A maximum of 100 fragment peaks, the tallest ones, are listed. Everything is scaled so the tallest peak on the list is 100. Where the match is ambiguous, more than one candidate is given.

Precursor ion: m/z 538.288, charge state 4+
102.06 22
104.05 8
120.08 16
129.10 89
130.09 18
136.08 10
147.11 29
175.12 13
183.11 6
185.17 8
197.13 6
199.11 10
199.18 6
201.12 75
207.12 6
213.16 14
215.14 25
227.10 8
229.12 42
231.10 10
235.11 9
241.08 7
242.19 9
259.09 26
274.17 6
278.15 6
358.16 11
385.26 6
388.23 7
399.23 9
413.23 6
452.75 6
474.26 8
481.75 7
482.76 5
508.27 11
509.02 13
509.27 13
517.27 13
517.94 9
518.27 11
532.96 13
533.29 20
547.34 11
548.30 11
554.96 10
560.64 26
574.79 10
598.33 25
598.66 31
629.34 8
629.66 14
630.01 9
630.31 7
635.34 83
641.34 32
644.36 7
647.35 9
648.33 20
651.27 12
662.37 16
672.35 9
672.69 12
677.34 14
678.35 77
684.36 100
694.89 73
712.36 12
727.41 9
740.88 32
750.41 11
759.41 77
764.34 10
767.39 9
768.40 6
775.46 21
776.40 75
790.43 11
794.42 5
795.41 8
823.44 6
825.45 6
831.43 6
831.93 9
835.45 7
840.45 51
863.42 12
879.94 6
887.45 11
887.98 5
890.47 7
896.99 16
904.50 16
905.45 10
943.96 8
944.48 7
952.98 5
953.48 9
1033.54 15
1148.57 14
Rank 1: VEEIKAGKFDEELDRLMK, probability 99%
Modified residues: none
Chemical formula: C94H156N24O31S
Theoretical neutral mass: 2149.1089 Da
Cleavages seen: 16 of 17
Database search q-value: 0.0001
Source protein: 2Fe-2S iron-sulfur cluster binding domain-containing protein (SAMN02745219_03088, A0A1M6L940)
Peak assignments: y17+++ = 684.36, y1-H2O = 129.10, y13++ = 776.40, a2 = 201.12, y14++ = 840.45, b2 = 229.12, y16+++ = 641.34, y12++ = 740.88, y15+++ M+1 = 598.66, y1 = 147.11, internal-EE = 259.09, y14+++ = 560.64, y15+++ = 598.33, imm. E = 102.06, y6 = 775.46, y10++ = 648.33, y1-NH3 = 130.09, y15++ = 896.99, imm. F = 120.08, y7 = 904.50, y5 = 662.37, y8 = 1033.54, y9 = 1148.57, y8++ = 517.27, y11++ = 712.36, b3 = 358.16, y8-H2O++ = 508.27, y4 = 547.34, y13+++ M+1 = 518.27, y9++ = 574.79, internal-EE-CO = 231.10, y14-NH3++ = 831.93, y13-H2O++ = 767.39, b7 = 727.41, y16-NH3++ M+1 = 953.48, y13+++ = 517.94, imm. M = 104.05, y6++ = 388.23, internal-EE-H2O = 241.08, y5-H2O = 644.36, y2 = 278.15, y4++ = 274.17, y14-H2O++ = 831.43, y7++ = 452.75, internal-KAGK = 385.26, y4+++ = 183.11, y15-H2O++ = 887.98, y16-NH3++ = 952.98

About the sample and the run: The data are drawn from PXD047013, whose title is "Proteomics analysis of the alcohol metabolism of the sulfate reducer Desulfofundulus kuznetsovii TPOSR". The sample was sourced from Desulfofundulus sp. TPOSR. The sample: strain: TPOSR (DSM 110707); genome: GCF_011393055.1; material: cells; treatment: lactate (20 mM) as electron donor; time: mid-exponential phase. Peptides were produced with trypsin as the protease. Instrument: Orbitrap Exploris 480 (fragmentation by HCD).